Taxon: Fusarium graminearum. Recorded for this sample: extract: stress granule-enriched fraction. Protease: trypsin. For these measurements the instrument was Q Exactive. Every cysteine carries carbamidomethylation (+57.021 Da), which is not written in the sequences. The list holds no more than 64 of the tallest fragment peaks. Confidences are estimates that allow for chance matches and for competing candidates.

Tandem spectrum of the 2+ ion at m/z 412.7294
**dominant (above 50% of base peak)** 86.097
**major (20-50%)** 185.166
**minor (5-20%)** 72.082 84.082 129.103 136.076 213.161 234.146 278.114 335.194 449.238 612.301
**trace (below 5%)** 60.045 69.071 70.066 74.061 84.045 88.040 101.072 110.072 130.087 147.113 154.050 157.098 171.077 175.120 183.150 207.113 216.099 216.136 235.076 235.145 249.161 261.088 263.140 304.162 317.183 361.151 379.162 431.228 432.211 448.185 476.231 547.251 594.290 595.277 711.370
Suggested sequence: IVYNTSK (confident, 99%)
Modifications: none
Calculated mass: 823.4440 Da
Share of listed intensity explained: 88%
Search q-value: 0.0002
Observed mass: 823.444 Da
Residues whose order the peaks leave open: none
Annotation: 147.113 -> y1, 234.146 -> y2, 335.194 -> y3, 449.238 -> y4, 612.301 -> y5, 711.370 -> y6, 213.161 -> b2, 129.103 -> y1-18, 130.087 -> y1-17, 216.136 -> y2-18, 317.183 -> y3-18, 431.228 -> y4-18, 432.211 -> y4-17, 594.290 -> y5-18, 595.277 -> y5-17, 185.166 -> a2, 216.099 -> int. NT, 235.145 -> int. VY-28, 263.140 -> int. VY, 278.114 -> int. YN, 361.151 -> int. YNT-18, 379.162 -> int. YNT, 60.045 -> immonium S, 72.082 -> immonium V, 74.061 -> immonium T, 84.082 -> immonium K-17, 86.097 -> immonium L/I, 136.076 -> immonium Y